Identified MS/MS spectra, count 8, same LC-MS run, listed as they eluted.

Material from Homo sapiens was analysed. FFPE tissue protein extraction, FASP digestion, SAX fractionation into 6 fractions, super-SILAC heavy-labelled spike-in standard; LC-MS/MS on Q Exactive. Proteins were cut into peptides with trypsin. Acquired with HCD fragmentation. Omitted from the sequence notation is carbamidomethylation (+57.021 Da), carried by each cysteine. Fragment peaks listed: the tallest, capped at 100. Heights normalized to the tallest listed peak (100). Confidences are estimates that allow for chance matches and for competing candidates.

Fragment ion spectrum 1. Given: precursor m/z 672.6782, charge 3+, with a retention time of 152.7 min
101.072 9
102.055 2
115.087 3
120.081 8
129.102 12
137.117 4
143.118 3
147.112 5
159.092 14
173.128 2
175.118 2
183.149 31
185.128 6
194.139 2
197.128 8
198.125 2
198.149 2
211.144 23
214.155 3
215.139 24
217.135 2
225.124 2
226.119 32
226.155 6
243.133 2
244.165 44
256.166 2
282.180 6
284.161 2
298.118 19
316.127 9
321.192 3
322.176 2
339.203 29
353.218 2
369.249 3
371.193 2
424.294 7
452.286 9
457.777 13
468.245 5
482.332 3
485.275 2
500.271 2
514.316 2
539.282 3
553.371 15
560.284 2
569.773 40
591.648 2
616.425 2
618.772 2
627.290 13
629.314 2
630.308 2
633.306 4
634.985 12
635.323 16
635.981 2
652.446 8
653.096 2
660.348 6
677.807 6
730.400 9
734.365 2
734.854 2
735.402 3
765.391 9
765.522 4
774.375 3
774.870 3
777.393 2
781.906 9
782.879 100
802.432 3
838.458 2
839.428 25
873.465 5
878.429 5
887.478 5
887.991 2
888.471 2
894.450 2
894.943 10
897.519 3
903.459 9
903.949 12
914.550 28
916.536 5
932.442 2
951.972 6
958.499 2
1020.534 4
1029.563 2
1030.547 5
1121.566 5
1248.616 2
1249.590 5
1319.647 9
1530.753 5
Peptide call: LPQLPITN(deam)FSRDWQSGR (90%)
Elemental formula: C90H138N26O27; Taxon: Homo sapiens
Ion assignments: 175.118 = y(1); 633.306 = y(5); 569.773 = y(9) 2+; 627.290 = y(10) 2+; 677.807 = y(11) 2+; 734.365 = y(12) 2+; 782.879 = y(13) 2+; 839.428 = y(14) 2+; 903.459 = y(15) 2+; 951.972 = y(16) 2+; 634.985 = y(16) 3+; 211.144 = b(2); 339.203 = b(3); 452.286 = b(4); 618.772 = y(10)-NH3 2+; 774.375 = y(13)-NH3 2+; 894.450 = y(15)-H2O 2+; 894.943 = y(15)-NH3 2+; 321.192 = b(3)-H2O; 322.176 = b(3)-NH3; 183.149 = a(2); 424.294 = a(4); 197.128 = internal IT-H2O; 198.125 = internal PQ-CO; 215.139 = internal IT; 226.119 = internal PQ; 101.072 = Q immonium; 120.081 = F immonium; 159.092 = W immonium; 635.323 = y(16) 3+ isotope; 774.870 = y(13)-NH3 2+ isotope

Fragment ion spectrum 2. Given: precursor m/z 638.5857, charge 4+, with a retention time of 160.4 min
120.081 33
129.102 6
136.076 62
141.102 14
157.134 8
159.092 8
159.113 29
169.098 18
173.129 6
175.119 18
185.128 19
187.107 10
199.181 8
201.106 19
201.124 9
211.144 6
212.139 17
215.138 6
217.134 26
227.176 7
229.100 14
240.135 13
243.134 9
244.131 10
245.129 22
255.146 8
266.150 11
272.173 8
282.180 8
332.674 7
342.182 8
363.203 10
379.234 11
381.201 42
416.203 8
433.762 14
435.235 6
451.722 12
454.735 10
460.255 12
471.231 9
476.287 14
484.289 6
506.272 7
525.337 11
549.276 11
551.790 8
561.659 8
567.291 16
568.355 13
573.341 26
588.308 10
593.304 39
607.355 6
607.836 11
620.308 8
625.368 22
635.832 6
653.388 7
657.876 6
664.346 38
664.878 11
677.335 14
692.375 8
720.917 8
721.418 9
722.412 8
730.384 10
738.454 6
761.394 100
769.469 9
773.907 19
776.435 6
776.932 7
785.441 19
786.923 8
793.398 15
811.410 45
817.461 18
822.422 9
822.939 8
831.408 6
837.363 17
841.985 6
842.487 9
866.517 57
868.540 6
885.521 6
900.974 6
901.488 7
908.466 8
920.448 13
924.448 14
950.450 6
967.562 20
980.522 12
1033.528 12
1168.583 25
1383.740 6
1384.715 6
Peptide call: QSHTLPFPPPPALPFYPASAYPR (99%)
Elemental formula: C124H175N29O30; Taxon: Homo sapiens
Ion assignments: 175.119 = y(1); 272.173 = y(2); 435.235 = y(3); 506.272 = y(4); 593.304 = y(5); 761.394 = y(7); 381.201 = y(7) 2+; 1168.583 = y(10); 773.907 = y(14) 2+; 567.291 = b(5); 664.346 = b(6); 332.674 = b(6) 2+; 811.410 = b(7); 908.466 = b(8); 454.735 = b(8) 2+; 551.790 = b(10) 2+; 635.832 = b(12) 2+; 1383.740 = b(13); 692.375 = b(13) 2+; 255.146 = y(2)-NH3; 245.129 = y(4)-NH3 2+; 549.276 = b(5)-H2O; 793.398 = b(7)-H2O; 141.102 = internal PA-CO; 157.134 = internal AL-CO; 169.098 = internal PA; 185.128 = internal AL; 211.144 = internal LP; 215.138 = internal TL; 266.150 = internal PPA; 282.180 = internal PAL; 342.182 = internal PFP; 363.203 = internal PPPA; 379.234 = internal PPAL; 460.255 = internal PPPPA; 476.287 = internal PPPAL; 573.341 = internal PPPPAL; 120.081 = F immonium; 136.076 = Y immonium

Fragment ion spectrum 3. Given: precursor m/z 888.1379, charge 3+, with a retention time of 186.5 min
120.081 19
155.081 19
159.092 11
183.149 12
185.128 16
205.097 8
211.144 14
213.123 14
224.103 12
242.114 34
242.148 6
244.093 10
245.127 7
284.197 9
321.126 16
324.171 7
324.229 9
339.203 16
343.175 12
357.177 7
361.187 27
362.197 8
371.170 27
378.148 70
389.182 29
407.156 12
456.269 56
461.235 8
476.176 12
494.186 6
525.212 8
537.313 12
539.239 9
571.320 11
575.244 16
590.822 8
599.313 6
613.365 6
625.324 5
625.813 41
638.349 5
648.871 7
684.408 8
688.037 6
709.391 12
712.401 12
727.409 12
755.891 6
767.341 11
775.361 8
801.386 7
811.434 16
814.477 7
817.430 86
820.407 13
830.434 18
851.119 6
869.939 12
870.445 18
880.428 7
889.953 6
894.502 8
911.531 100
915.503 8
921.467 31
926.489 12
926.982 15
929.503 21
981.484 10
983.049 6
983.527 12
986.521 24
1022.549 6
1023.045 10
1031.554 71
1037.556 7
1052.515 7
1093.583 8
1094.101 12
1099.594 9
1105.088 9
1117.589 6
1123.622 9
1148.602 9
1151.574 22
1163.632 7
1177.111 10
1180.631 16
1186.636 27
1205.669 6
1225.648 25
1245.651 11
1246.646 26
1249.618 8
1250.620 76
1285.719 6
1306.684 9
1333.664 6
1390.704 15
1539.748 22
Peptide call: (ac)-AVPGSFPLLVEGSWGPDPPKNLNTK (99%)
Elemental formula: C123H188N30O36; Taxon: Homo sapiens
Ion assignments: 814.477 = y(7); 911.531 = y(8); 456.269 = y(8) 2+; 1123.622 = y(10); 1180.631 = y(11); 590.822 = y(11) 2+; 755.891 = y(14) 2+; 820.407 = y(15) 2+; 869.939 = y(16) 2+; 926.489 = y(17) 2+; 1031.554 = y(19) 2+; 1105.088 = y(20) 2+; 1148.602 = y(21) 2+; 1177.111 = y(22) 2+; 1225.648 = y(23) 2+; 817.430 = y(23) 3+; 213.123 = b(2); 811.434 = b(8); 571.320 = y(5)-H2O; 894.502 = y(8)-NH3; 1022.549 = y(19)-H2O 2+; 1023.045 = y(19)-NH3 2+; 185.128 = a(2); 224.103 = internal PGS-H2O; 242.114 = internal PGS; 324.229 = internal PLL; 389.182 = internal PGSF; 120.081 = F immonium; 159.092 = W immonium; 870.445 = y(16) 2+ isotope

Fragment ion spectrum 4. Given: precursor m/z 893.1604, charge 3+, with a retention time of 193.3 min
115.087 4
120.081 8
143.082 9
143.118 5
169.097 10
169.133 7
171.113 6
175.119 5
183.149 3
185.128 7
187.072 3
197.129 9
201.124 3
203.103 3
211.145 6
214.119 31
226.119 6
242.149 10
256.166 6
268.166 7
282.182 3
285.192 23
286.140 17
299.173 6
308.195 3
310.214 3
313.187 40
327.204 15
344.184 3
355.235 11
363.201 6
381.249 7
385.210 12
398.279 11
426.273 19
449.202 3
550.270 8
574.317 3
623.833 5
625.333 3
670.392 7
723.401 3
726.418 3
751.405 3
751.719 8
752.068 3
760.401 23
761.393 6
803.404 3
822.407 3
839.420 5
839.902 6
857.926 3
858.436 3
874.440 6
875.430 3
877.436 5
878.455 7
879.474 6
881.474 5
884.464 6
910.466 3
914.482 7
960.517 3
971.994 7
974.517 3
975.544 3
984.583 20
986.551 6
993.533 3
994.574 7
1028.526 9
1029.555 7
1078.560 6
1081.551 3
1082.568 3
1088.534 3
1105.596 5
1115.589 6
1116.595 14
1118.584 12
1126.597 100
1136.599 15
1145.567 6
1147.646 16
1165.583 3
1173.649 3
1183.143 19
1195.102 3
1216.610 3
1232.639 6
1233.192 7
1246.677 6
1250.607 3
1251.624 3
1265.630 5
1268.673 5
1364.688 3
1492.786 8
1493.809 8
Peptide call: AAAVLPVLDLAQRQN(deam)GWLPISAMNK (85%) / AAAVLPVLDLAQRQ(deam)NGWLPISAMNK (5%) / AAAVLPVLDLAQ(deam)RQNGWLPISAMNK (5%)
The doubt is over which residue is modified.
Elemental formula: C120H197N33O34S; Taxon: Homo sapiens
Ion assignments for the leading candidate: 550.270 = y(5); 760.401 = y(7); 1116.595 = y(10); 822.407 = y(14) 2+; 857.926 = y(15) 2+; 914.482 = y(16) 2+; 971.994 = y(17) 2+; 1028.526 = y(18) 2+; 1126.597 = y(20) 2+; 1183.143 = y(21) 2+; 143.082 = b(2); 214.119 = b(3); 313.187 = b(4); 426.273 = b(5); 115.087 = a(2); 285.192 = a(4); 398.279 = a(5); 242.149 = internal AAV; 310.214 = internal VLP; 355.235 = internal AAVL; 381.249 = internal AVLP

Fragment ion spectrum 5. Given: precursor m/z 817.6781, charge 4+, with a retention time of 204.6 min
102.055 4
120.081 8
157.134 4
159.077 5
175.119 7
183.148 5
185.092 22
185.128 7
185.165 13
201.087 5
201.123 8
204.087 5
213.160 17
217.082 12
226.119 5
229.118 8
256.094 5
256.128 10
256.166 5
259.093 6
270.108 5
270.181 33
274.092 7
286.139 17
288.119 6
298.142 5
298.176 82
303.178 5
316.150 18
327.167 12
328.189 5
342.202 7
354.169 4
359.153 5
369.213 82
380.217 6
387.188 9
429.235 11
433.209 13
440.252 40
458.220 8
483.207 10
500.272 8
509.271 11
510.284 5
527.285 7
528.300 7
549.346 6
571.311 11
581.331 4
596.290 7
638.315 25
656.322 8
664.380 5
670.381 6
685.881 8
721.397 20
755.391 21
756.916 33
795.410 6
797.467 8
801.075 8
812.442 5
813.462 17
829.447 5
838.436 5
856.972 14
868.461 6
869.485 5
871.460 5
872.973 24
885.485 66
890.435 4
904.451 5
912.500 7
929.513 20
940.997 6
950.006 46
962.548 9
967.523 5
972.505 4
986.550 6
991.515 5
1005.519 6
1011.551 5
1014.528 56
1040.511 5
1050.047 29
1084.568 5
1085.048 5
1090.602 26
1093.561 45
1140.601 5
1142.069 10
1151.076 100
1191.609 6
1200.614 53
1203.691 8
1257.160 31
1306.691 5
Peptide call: (ac)-AAIAASEVLVDSAEEGSLAAAAELAAQKREQR (99%)
Elemental formula: C137H231N41O51; Taxon: Homo sapiens
Ion assignments: 175.119 = y(1); 303.178 = y(2); 986.550 = y(8); 685.881 = y(12) 2+; 721.397 = y(13) 2+; 756.916 = y(14) 2+; 813.462 = y(15) 2+; 856.972 = y(16) 2+; 885.485 = y(17) 2+; 950.006 = y(18) 2+; 1014.528 = y(19) 2+; 1050.047 = y(20) 2+; 1093.561 = y(21) 2+; 1151.076 = y(22) 2+; 1200.614 = y(23) 2+; 1257.160 = y(24) 2+; 838.436 = y(24) 3+; 1306.691 = y(25) 2+; 871.460 = y(25) 3+; 185.092 = b(2); 298.176 = b(3); 369.213 = b(4); 440.252 = b(5); 527.285 = b(6); 656.322 = b(7); 755.391 = b(8); 940.997 = y(18)-H2O 2+; 1005.519 = y(19)-H2O 2+; 1084.568 = y(21)-H2O 2+; 1085.048 = y(21)-NH3 2+; 1142.069 = y(22)-H2O 2+; 1191.609 = y(23)-H2O 2+; 509.271 = b(6)-H2O; 638.315 = b(7)-H2O; 270.181 = a(3); 157.134 = internal AI-CO; 159.077 = internal AS; 185.128 = internal AI; 185.165 = internal VL-CO; 201.087 = internal AE; 201.123 = internal SL; 213.160 = internal VL; 217.082 = internal SE; 229.118 = internal EV; 256.166 = internal AIA; 259.093 = internal EE; 270.108 = internal ASE-H2O; 288.119 = internal ASE; 298.142 = internal SEV-H2O; 316.150 = internal SEV; 328.189 = internal LVD; 342.202 = internal EVL; 359.153 = internal AASE; 387.188 = internal ASEV; 429.235 = internal SEVL; 102.055 = E immonium

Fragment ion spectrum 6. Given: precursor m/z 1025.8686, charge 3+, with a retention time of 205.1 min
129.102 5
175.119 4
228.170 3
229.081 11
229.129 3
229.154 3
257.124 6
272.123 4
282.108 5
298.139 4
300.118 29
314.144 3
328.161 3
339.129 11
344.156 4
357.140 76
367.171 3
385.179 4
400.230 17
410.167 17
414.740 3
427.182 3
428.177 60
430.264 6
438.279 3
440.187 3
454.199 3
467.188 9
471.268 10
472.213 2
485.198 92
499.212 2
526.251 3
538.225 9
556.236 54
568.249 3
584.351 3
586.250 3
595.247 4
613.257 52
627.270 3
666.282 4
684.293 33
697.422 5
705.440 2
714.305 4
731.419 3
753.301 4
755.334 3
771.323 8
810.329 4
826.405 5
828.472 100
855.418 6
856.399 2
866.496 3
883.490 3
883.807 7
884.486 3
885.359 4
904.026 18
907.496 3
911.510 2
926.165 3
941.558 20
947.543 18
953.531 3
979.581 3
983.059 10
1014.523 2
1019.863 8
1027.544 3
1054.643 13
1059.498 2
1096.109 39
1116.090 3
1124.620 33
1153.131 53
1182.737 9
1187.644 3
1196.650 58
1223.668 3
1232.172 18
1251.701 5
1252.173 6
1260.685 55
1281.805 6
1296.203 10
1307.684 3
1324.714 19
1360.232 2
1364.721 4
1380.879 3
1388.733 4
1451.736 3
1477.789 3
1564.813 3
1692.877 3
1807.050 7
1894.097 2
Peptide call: (ac)-GEAGAGAGASGGPEASPEAEVVKLLPFLAPGAR (99%)
Elemental formula: C135H215N37O45; Taxon: Homo sapiens
Ion assignments: 175.119 = y(1); 400.230 = y(4); 471.268 = y(5); 584.351 = y(6); 731.419 = y(7); 828.472 = y(8); 414.740 = y(8) 2+; 941.558 = y(9); 1054.643 = y(10); 1182.737 = y(11); 1281.805 = y(12); 1380.879 = y(13); 1807.050 = y(17); 904.026 = y(17) 2+; 947.543 = y(18) 2+; 983.059 = y(19) 2+; 1096.109 = y(21) 2+; 1124.620 = y(22) 2+; 1153.131 = y(23) 2+; 1196.650 = y(24) 2+; 1232.172 = y(25) 2+; 1260.685 = y(26) 2+; 1296.203 = y(27) 2+; 1324.714 = y(28) 2+; 1360.232 = y(29) 2+; 1388.733 = y(30) 2+; 926.165 = y(30) 3+; 229.081 = b(2); 300.118 = b(3); 357.140 = b(4); 428.177 = b(5); 485.198 = b(6); 556.236 = b(7); 613.257 = b(8); 684.293 = b(9); 771.323 = b(10); 229.129 = y(2)-NH3; 1187.644 = y(24)-H2O 2+; 1252.173 = y(26)-NH3 2+; 282.108 = b(3)-H2O; 339.129 = b(4)-H2O; 410.167 = b(5)-H2O; 467.188 = b(6)-H2O; 538.225 = b(7)-H2O; 595.247 = b(8)-H2O; 666.282 = b(9)-H2O; 1059.498 = b(24)-NH3 2+; 272.123 = a(3); 1019.863 = prec-H2O 3+; 228.170 = internal VK; 257.124 = internal AGAG; 298.139 = internal PEA; 427.182 = internal PEAE; 526.251 = internal PEAEV

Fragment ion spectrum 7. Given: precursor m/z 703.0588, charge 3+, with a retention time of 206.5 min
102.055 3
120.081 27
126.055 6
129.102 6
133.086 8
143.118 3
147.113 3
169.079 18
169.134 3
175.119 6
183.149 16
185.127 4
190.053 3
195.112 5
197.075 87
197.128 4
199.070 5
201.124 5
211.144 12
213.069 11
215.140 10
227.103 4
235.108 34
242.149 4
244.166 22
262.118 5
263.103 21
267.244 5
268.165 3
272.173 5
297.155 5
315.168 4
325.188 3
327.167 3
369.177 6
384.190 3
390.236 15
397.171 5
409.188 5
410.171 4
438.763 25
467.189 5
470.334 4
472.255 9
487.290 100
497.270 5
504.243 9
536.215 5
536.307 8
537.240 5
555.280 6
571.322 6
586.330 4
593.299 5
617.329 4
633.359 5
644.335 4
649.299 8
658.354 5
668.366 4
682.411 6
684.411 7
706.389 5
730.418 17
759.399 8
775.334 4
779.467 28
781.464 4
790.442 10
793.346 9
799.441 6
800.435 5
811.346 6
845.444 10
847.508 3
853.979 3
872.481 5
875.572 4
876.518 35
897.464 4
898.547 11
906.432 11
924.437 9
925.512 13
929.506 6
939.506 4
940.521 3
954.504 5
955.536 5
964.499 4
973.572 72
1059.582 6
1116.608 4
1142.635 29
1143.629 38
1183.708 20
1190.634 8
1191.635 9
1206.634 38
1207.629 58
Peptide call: DFFGSISGIPLPPPPDLLPK (99%)
Elemental formula: C102H155N21O27; Taxon: Homo sapiens
Ion assignments: 147.113 = y(1); 244.166 = y(2); 470.334 = y(4); 682.411 = y(6); 779.467 = y(7); 390.236 = y(7) 2+; 876.518 = y(8); 438.763 = y(8) 2+; 973.572 = y(9); 487.290 = y(9) 2+; 1183.708 = y(11); 263.103 = b(2); 410.171 = b(3); 467.189 = b(4); 129.102 = y(1)-H2O; 536.215 = b(5)-H2O; 649.299 = b(6)-H2O; 793.346 = b(8)-H2O; 906.432 = b(9)-H2O; 235.108 = a(2); 268.165 = internal GIP; 504.243 = internal PPPPD; 536.307 = internal PPDLL; 617.329 = internal PPPPDL; 633.359 = internal PPPDLL; 120.081 = F immonium

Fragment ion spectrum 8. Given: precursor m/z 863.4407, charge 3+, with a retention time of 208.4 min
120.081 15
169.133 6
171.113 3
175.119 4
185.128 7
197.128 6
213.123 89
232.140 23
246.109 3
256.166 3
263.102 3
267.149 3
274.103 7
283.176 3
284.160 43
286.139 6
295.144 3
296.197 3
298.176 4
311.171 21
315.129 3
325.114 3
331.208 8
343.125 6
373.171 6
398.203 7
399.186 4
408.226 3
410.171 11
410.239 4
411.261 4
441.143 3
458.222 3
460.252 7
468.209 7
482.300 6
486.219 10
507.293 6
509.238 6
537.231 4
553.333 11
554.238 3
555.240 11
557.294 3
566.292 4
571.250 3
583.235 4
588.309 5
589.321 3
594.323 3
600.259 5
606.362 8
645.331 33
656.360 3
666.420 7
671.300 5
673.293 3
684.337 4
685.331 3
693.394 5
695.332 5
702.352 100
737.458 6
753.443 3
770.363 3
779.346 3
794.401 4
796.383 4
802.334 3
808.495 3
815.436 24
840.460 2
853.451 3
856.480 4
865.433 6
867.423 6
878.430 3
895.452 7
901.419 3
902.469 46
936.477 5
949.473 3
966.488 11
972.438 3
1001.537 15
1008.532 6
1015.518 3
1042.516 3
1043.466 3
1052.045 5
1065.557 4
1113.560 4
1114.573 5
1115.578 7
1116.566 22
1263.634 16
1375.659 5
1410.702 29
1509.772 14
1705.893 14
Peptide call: (carb)-AVANSSPVNPVVFFDVSIGGQEVGR (99%)
Elemental formula: C114H178N32O37; Taxon: Homo sapiens
Ion assignments: 175.119 = y(1); 232.140 = y(2); 331.208 = y(3); 460.252 = y(4); 588.309 = y(5); 645.331 = y(6); 702.352 = y(7); 815.436 = y(8); 408.226 = y(8) 2+; 902.469 = y(9); 1001.537 = y(10); 1116.566 = y(11); 1263.634 = y(12); 1410.702 = y(13); 1509.772 = y(14); 1705.893 = y(16); 853.451 = y(16) 2+; 1008.532 = y(19) 2+; 1052.045 = y(20) 2+; 684.337 = y(7)-H2O; 685.331 = y(7)-NH3; 267.149 = b(3)-H2O; 169.133 = internal PV-CO; 171.113 = internal VA; 197.128 = internal PV; 263.102 = internal FD; 284.160 = internal SPV; 286.139 = internal EVG; 295.144 = internal FF; 296.197 = internal PVV; 311.171 = internal PVN; 315.129 = internal GQE; 398.203 = internal SPVN; 410.171 = internal FFD; 410.239 = internal VNPV; 507.293 = internal PVNPV; 509.238 = internal VFFD; 606.362 = internal PVNPVV; 120.081 = F immonium